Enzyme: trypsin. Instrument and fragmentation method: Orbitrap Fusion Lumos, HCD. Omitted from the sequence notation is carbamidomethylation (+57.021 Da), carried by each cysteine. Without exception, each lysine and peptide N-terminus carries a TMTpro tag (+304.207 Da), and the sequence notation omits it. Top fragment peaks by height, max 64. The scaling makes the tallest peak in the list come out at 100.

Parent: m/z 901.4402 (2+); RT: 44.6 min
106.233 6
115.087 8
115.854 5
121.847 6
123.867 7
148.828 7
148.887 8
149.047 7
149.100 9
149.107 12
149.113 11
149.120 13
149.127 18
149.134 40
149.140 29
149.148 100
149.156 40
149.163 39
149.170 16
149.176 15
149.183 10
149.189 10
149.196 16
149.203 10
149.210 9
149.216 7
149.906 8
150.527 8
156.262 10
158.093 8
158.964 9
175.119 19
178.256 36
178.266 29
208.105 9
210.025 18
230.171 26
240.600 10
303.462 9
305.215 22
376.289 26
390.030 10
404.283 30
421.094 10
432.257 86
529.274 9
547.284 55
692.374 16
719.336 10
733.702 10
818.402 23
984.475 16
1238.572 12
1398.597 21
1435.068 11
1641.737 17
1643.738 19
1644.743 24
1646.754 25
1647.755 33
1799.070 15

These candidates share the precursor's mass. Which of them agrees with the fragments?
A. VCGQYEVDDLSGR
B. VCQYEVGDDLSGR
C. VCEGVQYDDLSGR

B; VCQYEVGDDLSGR. b and y ions with a match: 6 for A, 10 for B and 6 for C.

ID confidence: near certain, 99%
Interpreted peaks:
y1-NH3	158.093
y1	175.119
cleaved tag	305.215
a1	376.289
b1	404.283
y4	432.257
y5-H2O	529.274
y5	547.284
b3	692.374
y7	719.336
y8	818.402
b5	984.475
y11	1238.572
y12	1398.597